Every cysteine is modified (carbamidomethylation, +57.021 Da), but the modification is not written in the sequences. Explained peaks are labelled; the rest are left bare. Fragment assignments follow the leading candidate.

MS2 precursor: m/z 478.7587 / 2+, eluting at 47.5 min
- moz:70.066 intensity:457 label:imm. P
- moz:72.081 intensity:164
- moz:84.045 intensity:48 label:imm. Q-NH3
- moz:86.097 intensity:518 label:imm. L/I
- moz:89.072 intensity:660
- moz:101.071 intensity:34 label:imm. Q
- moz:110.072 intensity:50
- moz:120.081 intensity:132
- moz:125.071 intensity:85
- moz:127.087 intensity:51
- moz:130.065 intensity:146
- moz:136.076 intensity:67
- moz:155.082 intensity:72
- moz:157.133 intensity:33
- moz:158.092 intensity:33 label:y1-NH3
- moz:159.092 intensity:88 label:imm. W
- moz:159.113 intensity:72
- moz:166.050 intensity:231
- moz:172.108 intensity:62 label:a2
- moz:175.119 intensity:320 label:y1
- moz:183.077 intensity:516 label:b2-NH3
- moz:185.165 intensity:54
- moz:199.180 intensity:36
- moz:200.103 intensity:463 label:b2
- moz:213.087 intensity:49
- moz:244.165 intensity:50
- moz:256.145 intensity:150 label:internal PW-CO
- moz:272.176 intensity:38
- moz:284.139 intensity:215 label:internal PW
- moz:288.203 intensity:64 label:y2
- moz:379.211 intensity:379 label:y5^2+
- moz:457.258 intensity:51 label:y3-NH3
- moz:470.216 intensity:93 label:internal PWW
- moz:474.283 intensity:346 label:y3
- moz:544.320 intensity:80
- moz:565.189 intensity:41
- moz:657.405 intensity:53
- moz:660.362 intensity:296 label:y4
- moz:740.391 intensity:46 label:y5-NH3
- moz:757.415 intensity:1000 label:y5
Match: AQPWWIR - 99%
PTMs: none; Explained intensity: 71%; Residues whose order the peaks leave open: A1-Q2

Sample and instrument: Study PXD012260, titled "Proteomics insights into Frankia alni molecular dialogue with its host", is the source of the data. The biological source of the sample is Frankia alni ACN14a. Conditions of this sample: strain: ACN14a. Enzymatic digestion was performed using trypsin. Source instrument: Q Exactive.